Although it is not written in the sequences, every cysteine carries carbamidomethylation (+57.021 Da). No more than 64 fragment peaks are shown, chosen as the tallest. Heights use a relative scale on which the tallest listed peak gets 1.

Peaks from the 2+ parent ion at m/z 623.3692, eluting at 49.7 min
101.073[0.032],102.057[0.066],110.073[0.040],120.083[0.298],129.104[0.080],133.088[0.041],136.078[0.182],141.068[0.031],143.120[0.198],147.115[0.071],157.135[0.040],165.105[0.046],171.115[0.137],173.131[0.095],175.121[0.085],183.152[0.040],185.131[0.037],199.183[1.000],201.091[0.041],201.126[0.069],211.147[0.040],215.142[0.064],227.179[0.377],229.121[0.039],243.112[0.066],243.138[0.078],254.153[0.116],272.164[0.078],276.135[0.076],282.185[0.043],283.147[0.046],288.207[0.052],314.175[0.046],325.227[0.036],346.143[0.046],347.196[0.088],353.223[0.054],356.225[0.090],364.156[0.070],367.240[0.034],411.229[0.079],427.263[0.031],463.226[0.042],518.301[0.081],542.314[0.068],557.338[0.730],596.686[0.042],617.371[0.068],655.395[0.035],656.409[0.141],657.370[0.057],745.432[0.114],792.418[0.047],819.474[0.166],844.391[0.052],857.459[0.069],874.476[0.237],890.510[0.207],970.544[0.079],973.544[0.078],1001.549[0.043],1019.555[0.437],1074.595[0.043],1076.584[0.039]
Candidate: LIEAYVPIAEK [99%]
Molecular formula: C59H96N12O17; Share of listed intensity explained: 61%; Bonds covered: 7 of 10; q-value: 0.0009; From protein: Glycosyltransferase family 4 protein (CNY62_02900, A0A1D2KXV3); Taxon: Brochothrix thermosphacta; Observed mass: 1244.724 Da; Residues whose order the peaks leave open: P7-I8, A9-E10
Peak annotations: 102.057 [E immonium] | 129.104 [y1-H2O] | 136.078 [Y immonium] | 147.115 [y1] | 157.135 [int IA-CO] | 183.152 [int PI-CO] | 185.131 [int IA] | 199.183 [a2] | 201.091 [int EA] | 211.147 [int PI] | 215.142 [int IE-CO] | 227.179 [b2] | 243.138 [int IE] | 282.185 [int PIA] | 314.175 [int IEA] | 346.143 [int EAY-H2O] | 347.196 [y3] | 356.225 [b3] | 364.156 [int EAY] | 411.229 [int PIAE] | 427.263 [b4] | 463.226 [int EAYV] | 557.338 [y5] | 656.409 [y6] | 819.474 [y7] | 890.510 [y8] | 1001.549 [y9-H2O] | 1019.555 [y9]
Probably co-isolated: GLTVEQVTELR (2+), giving 171.115 [b2] | 175.121 [y1] | 272.164 [b3] | 288.207 [y2] | 518.301 [y4] | 617.371 [y5] | 745.432 [y6] | 874.476 [y7] | 973.544 [y8] | 1074.595 [y9]

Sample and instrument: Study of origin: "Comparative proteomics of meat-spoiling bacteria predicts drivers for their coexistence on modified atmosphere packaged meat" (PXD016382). Proteolysis was carried out with trypsin. Acquisition details: instrument Q Exactive HF-X, fragmentation HCD.